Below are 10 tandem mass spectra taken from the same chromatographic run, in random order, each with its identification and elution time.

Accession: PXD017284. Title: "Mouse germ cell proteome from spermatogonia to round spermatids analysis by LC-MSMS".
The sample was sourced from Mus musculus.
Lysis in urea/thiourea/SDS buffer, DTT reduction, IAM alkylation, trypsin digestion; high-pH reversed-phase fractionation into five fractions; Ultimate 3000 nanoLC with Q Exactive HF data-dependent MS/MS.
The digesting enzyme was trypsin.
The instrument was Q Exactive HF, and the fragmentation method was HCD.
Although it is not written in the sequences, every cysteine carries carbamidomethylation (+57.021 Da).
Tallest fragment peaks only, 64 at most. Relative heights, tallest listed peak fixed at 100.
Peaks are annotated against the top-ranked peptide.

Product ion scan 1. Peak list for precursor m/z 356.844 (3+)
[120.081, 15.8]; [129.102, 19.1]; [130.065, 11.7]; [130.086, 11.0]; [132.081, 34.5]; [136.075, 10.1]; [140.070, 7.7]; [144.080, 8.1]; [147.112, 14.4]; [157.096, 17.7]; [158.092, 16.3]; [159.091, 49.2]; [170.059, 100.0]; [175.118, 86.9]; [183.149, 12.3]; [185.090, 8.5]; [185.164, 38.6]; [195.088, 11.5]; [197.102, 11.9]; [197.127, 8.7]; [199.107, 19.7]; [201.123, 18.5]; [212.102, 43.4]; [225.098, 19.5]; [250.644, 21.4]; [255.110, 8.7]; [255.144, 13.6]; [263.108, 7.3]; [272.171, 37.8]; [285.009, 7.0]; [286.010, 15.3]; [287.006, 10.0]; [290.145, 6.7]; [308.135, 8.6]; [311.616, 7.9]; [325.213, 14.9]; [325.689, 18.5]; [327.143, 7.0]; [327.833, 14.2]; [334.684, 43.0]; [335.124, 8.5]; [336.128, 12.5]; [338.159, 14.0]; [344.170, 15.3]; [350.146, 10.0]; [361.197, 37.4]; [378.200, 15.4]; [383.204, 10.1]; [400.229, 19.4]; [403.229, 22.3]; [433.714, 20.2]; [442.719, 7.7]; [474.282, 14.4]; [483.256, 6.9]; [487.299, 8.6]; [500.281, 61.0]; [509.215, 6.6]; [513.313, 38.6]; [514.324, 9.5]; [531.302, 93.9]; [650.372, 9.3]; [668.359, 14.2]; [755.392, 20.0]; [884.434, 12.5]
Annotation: y1 +R (175.118); y2 +W (361.197); y3 +L (474.282); y4 +G (531.302); y5 +H (668.359); y5²⁺ (334.684); y6 +S (755.392); y6²⁺ (378.200); y7 +E (884.434); y7²⁺ (442.719); y8³⁺ +P (327.833); b2 +SP (185.090); y1-NH3 (158.092); y2-NH3 (344.170); y7-H2O²⁺ (433.714); a2 (157.096); imm. W (159.091)
Top hit: SPESHGLWR
Conf.: 99%
Also possible: none close
Retention time: 28.7 min

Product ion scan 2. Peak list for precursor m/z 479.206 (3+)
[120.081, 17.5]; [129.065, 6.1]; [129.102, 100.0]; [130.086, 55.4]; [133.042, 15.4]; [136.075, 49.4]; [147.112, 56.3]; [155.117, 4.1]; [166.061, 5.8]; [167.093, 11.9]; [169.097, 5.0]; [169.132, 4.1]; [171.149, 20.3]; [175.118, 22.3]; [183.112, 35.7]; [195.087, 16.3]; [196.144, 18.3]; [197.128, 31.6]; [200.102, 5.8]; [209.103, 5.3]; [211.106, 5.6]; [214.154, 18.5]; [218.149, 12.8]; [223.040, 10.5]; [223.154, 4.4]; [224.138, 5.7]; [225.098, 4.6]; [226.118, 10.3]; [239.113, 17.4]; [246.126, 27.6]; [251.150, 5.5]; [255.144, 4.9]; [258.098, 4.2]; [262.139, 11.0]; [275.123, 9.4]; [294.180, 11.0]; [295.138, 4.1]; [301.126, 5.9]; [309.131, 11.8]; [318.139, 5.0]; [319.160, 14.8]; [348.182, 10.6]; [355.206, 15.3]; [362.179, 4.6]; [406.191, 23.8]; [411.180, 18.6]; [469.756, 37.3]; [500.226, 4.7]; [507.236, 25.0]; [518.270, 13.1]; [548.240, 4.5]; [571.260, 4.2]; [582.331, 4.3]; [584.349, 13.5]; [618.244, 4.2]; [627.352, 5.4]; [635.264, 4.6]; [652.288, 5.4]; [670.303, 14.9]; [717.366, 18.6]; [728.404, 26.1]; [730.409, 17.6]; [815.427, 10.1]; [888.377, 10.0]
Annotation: y1 +K (147.112); y2 +D (262.139); y3 +G (319.160); y4 +S (406.191); y5 +T (507.236); y6 +Y (670.303); y8 +SM (888.377); b3 +CLH (411.180); b4 +H (548.240); b5 +S (635.264); b5²⁺ (318.139); y1-H2O (129.102); y1-NH3 (130.086); y4-NH3²⁺ (195.087); y6-H2O (652.288); b5-H2O²⁺ (309.131); a1 (133.042); a2 (246.126); imm. Y (136.075)
Top hit: CLHHSMYTSGDK
Conf.: 99%
Also possible: none close
Retention time: 15.0 min

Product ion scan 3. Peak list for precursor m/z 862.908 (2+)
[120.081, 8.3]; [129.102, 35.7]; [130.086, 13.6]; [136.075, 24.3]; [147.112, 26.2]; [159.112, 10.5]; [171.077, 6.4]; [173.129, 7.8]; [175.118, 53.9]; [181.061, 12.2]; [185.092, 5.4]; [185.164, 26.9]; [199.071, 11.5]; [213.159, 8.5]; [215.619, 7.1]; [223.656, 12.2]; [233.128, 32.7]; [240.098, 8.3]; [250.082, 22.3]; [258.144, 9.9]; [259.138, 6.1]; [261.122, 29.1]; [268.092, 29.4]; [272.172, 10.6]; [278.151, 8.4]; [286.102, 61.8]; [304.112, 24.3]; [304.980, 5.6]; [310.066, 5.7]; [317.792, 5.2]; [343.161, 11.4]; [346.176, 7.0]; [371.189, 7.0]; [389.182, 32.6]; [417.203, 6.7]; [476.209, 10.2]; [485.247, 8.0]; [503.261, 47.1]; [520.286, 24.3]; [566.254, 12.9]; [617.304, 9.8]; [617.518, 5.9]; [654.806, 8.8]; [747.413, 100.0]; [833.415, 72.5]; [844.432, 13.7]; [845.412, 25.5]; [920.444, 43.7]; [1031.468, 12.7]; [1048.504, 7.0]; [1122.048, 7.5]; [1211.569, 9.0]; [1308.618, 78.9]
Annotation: y1 +K (147.112); y2 +M (278.151); y5 +SNS (566.254); y8 +PGL (833.415); y9 +S (920.444); y10 +Q (1048.504); y11 +Y (1211.569); y12 +P (1308.618); y12²⁺ (654.806); b3 +ESS (304.112); b4 +L (417.203); y1-H2O (129.102); y1-NH3 (130.086); y2-NH3 (261.122); y10-NH3 (1031.468); b2-H2O (199.071); b3-H2O (286.102); SP internal (185.092); GLS internal (258.144); PYQ internal (389.182); PYQS internal (476.209); imm. Y (136.075)
Top hit: ESSLPYQSPGLSNSMK
Conf.: 99%
Also possible: none close
Retention time: 49.5 min

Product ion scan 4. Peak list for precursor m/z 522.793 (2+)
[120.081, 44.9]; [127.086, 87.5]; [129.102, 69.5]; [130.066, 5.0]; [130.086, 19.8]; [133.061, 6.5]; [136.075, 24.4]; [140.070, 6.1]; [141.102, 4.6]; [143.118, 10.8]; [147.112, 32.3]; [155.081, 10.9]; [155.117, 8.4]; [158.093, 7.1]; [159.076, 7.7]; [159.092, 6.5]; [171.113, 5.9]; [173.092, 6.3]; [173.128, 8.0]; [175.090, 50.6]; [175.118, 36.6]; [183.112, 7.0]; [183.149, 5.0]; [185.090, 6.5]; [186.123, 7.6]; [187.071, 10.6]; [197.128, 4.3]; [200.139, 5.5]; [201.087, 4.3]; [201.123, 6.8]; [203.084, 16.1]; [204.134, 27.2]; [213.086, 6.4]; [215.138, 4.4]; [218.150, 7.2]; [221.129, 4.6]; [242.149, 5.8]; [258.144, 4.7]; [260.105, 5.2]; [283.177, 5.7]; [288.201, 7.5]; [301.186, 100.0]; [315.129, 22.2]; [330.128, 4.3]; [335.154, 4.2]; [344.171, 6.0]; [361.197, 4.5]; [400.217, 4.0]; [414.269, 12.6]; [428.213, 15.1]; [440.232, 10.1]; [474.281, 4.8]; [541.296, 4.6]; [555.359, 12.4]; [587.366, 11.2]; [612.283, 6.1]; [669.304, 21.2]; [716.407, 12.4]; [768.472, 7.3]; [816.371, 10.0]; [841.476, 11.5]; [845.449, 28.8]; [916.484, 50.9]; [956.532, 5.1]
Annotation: y1 +R (175.118); y2 +W (361.197); y3 +L (474.281); y4 +L (587.366); y5 +E (716.407); y6 +E (845.449); y7 +A (916.484); b2 +KA (200.139); y1-NH3 (158.093); y2-NH3 (344.171); b2-NH3 (183.112); a3 (301.186); AEE internal (330.128); imm. W (159.092)
Top hit: KAEELLWR
Conf.: 99%
Also possible: none close
Retention time: 42.8 min

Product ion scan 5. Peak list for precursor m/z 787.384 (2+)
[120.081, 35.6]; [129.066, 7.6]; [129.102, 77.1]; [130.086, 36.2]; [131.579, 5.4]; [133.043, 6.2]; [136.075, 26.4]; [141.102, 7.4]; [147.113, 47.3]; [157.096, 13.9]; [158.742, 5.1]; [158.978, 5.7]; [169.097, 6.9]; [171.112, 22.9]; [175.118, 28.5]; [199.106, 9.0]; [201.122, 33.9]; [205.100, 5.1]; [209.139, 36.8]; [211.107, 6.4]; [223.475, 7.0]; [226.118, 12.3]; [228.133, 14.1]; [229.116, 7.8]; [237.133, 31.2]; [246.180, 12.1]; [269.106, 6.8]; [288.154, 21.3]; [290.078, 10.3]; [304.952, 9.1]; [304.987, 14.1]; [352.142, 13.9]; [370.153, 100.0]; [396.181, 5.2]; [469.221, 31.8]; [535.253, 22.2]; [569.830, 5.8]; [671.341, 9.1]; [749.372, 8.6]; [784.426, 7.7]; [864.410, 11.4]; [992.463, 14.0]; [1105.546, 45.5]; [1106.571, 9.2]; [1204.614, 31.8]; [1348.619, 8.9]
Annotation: y1 +K (147.113); y2 +V (246.180); y4 +CE (535.253); y6 +TI (749.372); y7 +D (864.410); y8 +Q (992.463); y9 +L (1105.546); y10 +V (1204.614); y11²⁺ +H (671.341); b3 +TMH (370.153); b4 +V (469.221); y1-H2O (129.102); y1-NH3 (130.086); b3-H2O (352.142); a2 (205.100); EV-CO internal (201.122); HV-CO internal (209.139); EV-H2O internal (211.107); EV internal (229.116); HV internal (237.133); MH internal (269.106); CE internal (290.078); imm. C(cam) (133.043)
Top hit: TMHVLQDTICEVK
Conf.: 99%
Also possible: none close
Retention time: 51.6 min

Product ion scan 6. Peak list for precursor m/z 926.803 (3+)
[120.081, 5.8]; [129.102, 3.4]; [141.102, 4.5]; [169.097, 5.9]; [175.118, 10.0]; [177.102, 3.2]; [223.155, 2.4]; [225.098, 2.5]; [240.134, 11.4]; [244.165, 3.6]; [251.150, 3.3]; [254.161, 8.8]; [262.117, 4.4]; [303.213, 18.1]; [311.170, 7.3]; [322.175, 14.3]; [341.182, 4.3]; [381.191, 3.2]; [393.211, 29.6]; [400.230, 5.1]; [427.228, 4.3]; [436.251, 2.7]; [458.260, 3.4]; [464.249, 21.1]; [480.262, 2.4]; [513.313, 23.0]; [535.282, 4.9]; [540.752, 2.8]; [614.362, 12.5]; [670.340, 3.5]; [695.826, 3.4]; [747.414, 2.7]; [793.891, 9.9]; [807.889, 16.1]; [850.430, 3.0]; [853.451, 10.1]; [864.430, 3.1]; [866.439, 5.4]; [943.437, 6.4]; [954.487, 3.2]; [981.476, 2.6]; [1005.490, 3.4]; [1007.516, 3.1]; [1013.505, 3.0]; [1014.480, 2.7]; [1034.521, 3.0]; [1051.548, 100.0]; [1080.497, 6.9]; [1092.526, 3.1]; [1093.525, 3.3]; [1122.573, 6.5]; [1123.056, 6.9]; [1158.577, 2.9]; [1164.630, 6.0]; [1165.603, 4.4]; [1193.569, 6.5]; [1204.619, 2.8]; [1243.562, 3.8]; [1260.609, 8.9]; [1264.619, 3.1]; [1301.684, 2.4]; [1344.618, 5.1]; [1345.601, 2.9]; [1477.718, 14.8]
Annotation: y1 +R (175.118); y3 +PQ (400.230); y4 +L (513.313); y7 +PQD (853.451); y7²⁺ (427.228); y8 +T (954.487); y9 +P (1051.548); y10 +I (1164.630); y11 +H (1301.684); y20²⁺ (1122.573); b3 +[-17.0265]-QLP (322.175); b4 +A (393.211); b5 +A (464.249); b6 +A (535.282); b12 (1204.619); b15 +TGD (1477.718); b16²⁺ +H (807.889); b17²⁺ +I (864.430); y9-NH3 (1034.521); y18-H2O²⁺ (1007.516); a5 (436.251); PA-CO internal (141.102); PA internal (169.097); HI-CO internal (223.155); PAA internal (240.134); HI internal (251.150); PAAA internal (311.170); PDK internal (341.182); KTEV internal (458.260); PDKTEV internal (670.340)
Top hit: [-17.0265]-QLPAAAPDKTEVTGDHIPTPQDLPQR
Conf.: 99%
Also possible: none close
Retention time: 61.3 min

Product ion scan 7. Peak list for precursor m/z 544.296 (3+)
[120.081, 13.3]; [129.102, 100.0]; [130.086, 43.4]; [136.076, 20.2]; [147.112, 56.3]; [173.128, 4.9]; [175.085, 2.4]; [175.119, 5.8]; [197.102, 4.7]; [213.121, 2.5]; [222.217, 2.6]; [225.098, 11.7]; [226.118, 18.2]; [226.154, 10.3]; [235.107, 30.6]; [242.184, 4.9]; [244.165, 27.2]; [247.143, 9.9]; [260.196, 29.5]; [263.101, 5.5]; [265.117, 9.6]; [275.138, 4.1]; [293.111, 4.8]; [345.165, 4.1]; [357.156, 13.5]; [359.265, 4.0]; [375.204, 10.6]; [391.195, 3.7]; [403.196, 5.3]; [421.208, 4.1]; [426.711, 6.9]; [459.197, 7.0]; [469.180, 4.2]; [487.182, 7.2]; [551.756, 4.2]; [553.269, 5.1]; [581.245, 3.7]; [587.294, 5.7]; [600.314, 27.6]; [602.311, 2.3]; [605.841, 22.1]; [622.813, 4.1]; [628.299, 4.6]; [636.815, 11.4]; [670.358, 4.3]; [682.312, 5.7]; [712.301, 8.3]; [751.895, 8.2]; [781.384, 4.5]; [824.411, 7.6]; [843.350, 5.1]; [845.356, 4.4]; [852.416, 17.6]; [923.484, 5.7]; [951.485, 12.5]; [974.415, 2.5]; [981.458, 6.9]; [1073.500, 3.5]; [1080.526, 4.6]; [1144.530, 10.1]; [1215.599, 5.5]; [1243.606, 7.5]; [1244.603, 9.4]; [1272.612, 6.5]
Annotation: y1 +K (147.112); y2 +L (260.196); y3 +V (359.265); y11²⁺ (605.841); y12²⁺ +E (670.358); y13²⁺ +Y (751.895); b3 +KYE (421.208); b9²⁺ (551.756); b11 +VA (1272.612); b11²⁺ (636.815); y1-H2O (129.102); y1-NH3 (130.086); y2-H2O (242.184); b2-NH3 (275.138); b3-H2O (403.196); b11-NH3²⁺ (628.299); PPRSD internal (553.269); PPRSDE internal (682.312); imm. Y (136.076)
Top hit: KYEPPRSDEVAVLK
Conf.: 99%
Also possible: none close
Retention time: 33.4 min

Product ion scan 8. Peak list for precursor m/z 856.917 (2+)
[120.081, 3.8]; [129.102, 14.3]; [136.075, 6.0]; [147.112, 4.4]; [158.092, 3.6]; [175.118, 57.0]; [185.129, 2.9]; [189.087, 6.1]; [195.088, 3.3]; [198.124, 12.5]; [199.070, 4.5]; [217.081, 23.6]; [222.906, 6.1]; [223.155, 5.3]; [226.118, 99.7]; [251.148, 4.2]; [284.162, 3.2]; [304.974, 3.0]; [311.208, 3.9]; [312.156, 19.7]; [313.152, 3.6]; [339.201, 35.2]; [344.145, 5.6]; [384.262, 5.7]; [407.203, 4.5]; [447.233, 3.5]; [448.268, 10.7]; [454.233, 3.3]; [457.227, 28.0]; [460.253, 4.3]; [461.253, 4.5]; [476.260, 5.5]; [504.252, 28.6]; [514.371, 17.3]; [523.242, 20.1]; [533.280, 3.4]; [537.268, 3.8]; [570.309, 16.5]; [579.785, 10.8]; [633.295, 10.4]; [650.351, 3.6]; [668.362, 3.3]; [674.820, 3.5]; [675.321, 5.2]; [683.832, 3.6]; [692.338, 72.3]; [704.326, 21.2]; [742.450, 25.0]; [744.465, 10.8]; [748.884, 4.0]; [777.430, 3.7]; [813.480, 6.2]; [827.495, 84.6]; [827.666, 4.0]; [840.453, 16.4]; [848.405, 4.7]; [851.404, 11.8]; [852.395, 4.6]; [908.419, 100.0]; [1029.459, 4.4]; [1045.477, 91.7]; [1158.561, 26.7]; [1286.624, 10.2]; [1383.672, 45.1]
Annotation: y1 +R (175.118); y4 +SGQ (447.233); y5 +G (504.252); y6 +E (633.295); y7 +A (704.326); y8 +F (851.404); y9 +G (908.419); y10 +H (1045.477); y10²⁺ (523.242); y11 +L (1158.561); y11²⁺ (579.785); y12 +Q (1286.624); y13 +P (1383.672); y13²⁺ (692.338); y14²⁺ +L (748.884); b2 +DT (217.081); b6 (668.362); y1-NH3 (158.092); y13-NH3²⁺ (683.832); b2-H2O (199.070); b3-H2O (312.156); b5-H2O (537.268); b6-H2O (650.351); a2 (189.087); precursor-NH3²⁺ (848.405); HG internal (195.088); PQ-CO internal (198.124); LH-CO internal (223.155); PQ internal (226.118); LH internal (251.148); LPQ internal (339.201); PQLH internal (476.260); PQLHG internal (533.280); imm. F (120.081)
Top hit: DTLPQLHGFAEGSGQR
Conf.: 99%
Also possible: none close
Retention time: 51.5 min

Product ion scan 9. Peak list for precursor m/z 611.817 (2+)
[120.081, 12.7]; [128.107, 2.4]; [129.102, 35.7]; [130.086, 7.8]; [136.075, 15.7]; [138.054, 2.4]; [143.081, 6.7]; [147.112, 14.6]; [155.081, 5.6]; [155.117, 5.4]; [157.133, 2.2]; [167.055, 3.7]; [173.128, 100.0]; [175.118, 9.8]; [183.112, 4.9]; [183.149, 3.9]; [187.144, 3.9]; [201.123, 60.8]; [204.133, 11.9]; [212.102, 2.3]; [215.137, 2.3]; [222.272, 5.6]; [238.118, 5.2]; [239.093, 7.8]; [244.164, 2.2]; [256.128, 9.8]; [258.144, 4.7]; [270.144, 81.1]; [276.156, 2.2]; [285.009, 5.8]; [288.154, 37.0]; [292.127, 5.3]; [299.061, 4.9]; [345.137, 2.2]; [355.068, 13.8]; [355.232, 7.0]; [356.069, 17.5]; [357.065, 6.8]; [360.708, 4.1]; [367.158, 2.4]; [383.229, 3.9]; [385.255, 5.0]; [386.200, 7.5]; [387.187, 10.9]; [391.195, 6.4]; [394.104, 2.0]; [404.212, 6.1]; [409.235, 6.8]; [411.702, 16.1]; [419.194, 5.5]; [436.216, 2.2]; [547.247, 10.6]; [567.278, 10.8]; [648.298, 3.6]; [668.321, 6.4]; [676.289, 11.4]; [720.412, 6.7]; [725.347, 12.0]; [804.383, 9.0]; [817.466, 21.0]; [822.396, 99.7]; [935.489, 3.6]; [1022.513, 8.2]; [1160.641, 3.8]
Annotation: y1 +K (147.112); y2 +E (276.156); y3 +Q (404.212); y4 +Y (567.278); y5 +T (668.321); y6 +G (725.347); y7 +P (822.396); y7²⁺ (411.702); y8 +I (935.489); y9 +S (1022.513); b2 +SL (201.123); b3 +S (288.154); y1-H2O (129.102); y1-NH3 (130.086); y2-H2O (258.144); y3-H2O (386.200); y3-NH3 (387.187); y7-H2O (804.383); b2-H2O (183.112); b3-H2O (270.144); b4-H2O (383.229); a2 (173.128); PG internal (155.081); PGT-H2O internal (238.118); PGT internal (256.128); YQ internal (292.127); PGTY internal (419.194); PGTYQ internal (547.247); PGTYQE internal (676.289); imm. Y (136.075)
Top hit: SLSIPGTYQEK
Conf.: 99%
Also possible: none close
Retention time: 45.2 min

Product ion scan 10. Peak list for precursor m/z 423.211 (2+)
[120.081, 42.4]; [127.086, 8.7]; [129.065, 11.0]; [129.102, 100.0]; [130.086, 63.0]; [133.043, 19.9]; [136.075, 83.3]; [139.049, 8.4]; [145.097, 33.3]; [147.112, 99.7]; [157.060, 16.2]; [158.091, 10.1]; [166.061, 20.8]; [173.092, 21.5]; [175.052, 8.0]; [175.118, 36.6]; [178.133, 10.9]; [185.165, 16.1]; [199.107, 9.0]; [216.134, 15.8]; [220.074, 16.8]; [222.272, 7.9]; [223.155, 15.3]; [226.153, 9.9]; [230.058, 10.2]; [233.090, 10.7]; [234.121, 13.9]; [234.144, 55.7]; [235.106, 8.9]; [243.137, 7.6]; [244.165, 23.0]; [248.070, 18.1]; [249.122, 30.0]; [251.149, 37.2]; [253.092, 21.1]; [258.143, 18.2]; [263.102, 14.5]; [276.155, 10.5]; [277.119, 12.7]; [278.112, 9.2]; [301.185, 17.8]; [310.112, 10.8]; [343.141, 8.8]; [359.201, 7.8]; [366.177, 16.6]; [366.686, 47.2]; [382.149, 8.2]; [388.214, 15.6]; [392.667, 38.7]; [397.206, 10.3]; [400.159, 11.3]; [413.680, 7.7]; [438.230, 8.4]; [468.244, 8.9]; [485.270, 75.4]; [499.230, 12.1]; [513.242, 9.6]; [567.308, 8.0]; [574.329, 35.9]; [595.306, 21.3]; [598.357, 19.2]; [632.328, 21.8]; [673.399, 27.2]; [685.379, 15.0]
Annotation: y1 +K (147.112); y2 +P (244.165); y3 +G (301.185); y4 +S (388.214); y5 +P (485.270); y5²⁺ (243.137); y6 +L (598.357); y7 +S (685.379); b2 +CS (248.070); y1-H2O (129.102); y1-NH3 (130.086); y2-H2O (226.153); y5-NH3 (468.244); b2-H2O (230.058); b3-H2O (343.141); a1 (133.043); a2 (220.074)
Top hit: CSLPSGPK
Conf.: 99%
Also possible: none close
Retention time: 22.6 min